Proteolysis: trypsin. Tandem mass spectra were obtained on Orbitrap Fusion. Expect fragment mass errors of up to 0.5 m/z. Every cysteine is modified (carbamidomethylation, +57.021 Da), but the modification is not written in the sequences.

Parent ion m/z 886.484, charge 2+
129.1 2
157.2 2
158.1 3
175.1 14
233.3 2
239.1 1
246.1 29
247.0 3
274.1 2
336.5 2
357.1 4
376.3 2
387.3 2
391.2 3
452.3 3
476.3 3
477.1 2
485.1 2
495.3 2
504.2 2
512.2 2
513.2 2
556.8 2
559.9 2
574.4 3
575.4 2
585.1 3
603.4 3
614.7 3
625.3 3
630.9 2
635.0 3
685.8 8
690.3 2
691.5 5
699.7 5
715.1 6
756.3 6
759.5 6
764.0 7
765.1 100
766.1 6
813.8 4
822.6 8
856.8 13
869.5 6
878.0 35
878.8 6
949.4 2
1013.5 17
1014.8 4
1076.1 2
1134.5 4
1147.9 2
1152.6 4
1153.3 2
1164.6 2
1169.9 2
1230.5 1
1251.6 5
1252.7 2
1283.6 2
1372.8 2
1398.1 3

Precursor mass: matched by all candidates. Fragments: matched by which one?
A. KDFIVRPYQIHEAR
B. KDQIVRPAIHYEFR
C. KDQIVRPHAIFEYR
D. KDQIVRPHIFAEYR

Pick A, KDFIVRPYQIHEAR.

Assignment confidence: almost certain
Ions assigned:
158.1,y1-NH3
175.1,y1
246.1,y2
357.1,y3-H2O
391.2,b3
476.3,a4
504.2,b4
574.4,b9++
603.4,b5
625.3,y5
630.9,b10++
635.0,y10++
691.5,y11++
759.5,b6
764.0,b12++
765.1,y12++
822.6,y13++
856.8,b7
1013.5,y8
1152.6,y9-NH3
1251.6,y10-NH3
1252.7,y10-NH3 isotope